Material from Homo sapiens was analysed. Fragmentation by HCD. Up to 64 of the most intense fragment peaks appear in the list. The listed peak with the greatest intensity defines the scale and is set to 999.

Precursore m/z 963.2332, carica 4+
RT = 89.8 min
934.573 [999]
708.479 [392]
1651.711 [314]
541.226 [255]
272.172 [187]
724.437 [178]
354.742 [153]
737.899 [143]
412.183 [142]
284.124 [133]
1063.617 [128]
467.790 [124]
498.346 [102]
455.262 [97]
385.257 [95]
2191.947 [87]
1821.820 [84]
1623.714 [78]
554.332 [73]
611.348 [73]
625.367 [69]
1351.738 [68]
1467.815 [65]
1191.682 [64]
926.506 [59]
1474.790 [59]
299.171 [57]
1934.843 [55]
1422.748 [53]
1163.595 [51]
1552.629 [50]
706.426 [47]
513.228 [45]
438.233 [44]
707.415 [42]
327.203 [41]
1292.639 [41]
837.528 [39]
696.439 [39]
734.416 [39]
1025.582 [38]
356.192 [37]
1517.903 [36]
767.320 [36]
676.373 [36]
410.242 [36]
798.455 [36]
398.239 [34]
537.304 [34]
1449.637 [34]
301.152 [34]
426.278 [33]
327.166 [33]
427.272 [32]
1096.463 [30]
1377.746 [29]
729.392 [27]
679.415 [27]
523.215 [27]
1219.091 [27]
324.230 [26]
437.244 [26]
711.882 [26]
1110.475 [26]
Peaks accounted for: 934.573: y8 | 708.479: y6 | 541.226: PGEQE internal | 272.172: y2 | 354.742: y6(2+) | 737.899: y13(2+) | 412.183: PGEQ internal | 284.124: PGE internal | 1063.617: y9 | 467.790: y8(2+) | 498.346: y4 | 385.257: y3 | 1191.682: y10 | 1474.790: y13 | 327.203: GVGI internal | 837.528: y7 | 356.192: AQGV internal | 1377.746: y12 | 729.392: y13-NH3(2+) | 324.230: PIL internal | 437.244: PEPI internal
Top candidate: [+43.0058]-VAQGVGIPEDSIFTMADRGEC[+57.0215]VPGEQEPEPILIPR
P(correct): 90%
Mods: carbamylation on the N-terminus and carbamidomethylation on C21 | Molecular formula: C166H265N45O56S2 | Matched intensity: 57% | From protein: Protein AMBP (AMBP, P02760) | Residues whose order the peaks leave open: V1-V22, G24-E25, P30-I31, P34-R35